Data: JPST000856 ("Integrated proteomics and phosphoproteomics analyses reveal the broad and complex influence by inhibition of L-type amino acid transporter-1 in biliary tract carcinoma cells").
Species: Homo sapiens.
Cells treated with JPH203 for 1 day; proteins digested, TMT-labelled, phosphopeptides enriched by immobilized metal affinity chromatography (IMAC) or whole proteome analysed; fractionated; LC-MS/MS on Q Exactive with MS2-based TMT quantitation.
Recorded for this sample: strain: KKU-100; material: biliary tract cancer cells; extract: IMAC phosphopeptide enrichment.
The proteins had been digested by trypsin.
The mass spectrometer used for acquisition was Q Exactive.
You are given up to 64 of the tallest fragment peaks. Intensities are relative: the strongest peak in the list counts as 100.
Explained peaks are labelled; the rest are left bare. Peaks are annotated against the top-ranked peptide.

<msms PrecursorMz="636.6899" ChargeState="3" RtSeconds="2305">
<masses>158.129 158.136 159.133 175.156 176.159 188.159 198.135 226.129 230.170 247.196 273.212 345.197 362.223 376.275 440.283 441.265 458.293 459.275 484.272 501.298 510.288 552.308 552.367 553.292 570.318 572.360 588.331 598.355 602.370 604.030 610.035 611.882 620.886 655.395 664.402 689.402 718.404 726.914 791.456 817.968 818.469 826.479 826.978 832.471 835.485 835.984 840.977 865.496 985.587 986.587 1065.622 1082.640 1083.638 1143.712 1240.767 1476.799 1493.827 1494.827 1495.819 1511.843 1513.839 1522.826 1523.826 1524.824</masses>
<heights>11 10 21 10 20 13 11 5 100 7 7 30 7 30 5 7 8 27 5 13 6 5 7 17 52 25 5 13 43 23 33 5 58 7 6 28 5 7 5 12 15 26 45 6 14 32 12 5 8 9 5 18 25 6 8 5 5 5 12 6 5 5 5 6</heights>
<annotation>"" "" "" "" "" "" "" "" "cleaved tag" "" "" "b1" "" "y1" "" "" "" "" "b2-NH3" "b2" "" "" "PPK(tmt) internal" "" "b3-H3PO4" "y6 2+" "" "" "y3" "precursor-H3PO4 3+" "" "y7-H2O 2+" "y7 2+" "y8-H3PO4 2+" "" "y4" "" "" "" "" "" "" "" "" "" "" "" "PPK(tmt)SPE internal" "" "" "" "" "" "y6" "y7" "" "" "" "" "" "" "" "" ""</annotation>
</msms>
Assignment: (tmt)-DRS(ph)PPK(tmt)SPEK(tmt) (99%)
Modifications: a TMT 6/10/11-plex tag on the N-terminus, phosphorylation on S3, a TMT 6/10/11-plex tag on K6 and a TMT 6/10/11-plex tag on K10
Calculated mass: 1907.0486 Da
Precursor mass error: -0.4 ppm
Share of listed intensity explained: 45%
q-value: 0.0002
From protein: Serine/arginine repetitive matrix protein 2 (SRRM2, Q9UQ35)
Residues: 402-411
Neutral mass: 1907.048 Da
Order taken from the database: P5-K6, P8-E9